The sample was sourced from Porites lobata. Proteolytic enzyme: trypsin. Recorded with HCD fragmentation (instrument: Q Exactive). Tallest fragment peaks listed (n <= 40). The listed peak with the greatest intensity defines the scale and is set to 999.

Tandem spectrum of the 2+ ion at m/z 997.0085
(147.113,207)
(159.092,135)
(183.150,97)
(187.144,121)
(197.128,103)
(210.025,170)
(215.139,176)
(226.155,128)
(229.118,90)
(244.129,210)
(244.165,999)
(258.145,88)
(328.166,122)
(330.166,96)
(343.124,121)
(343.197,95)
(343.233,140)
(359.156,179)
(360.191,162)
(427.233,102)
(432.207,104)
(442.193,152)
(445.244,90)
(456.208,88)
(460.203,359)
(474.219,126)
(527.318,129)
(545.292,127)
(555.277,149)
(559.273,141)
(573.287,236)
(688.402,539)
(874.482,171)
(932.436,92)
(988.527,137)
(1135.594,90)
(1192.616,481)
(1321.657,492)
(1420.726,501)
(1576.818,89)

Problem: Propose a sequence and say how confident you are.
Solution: ITDSGVVEGFNWPFTVPK 99%

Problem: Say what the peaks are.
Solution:
244.165,y2
688.402,y6
1420.726,y12
1321.657,y11
1192.616,y10
573.287,b6
244.129,int. SGV
147.113,y1
359.156,int. DSGV
215.139,b2
874.482,y7
555.277,b6-H2O
343.233,y3
988.527,y8
159.092,Imm-W
226.155,y2-H2O
545.292,a6
474.219,b5
187.144,a2
197.128,b2-H2O
330.166,b3
343.197,int. SGVV
445.244,int. PFTV
229.118,int. VE
1135.594,y9
1576.818,y14
456.208,b5-H2O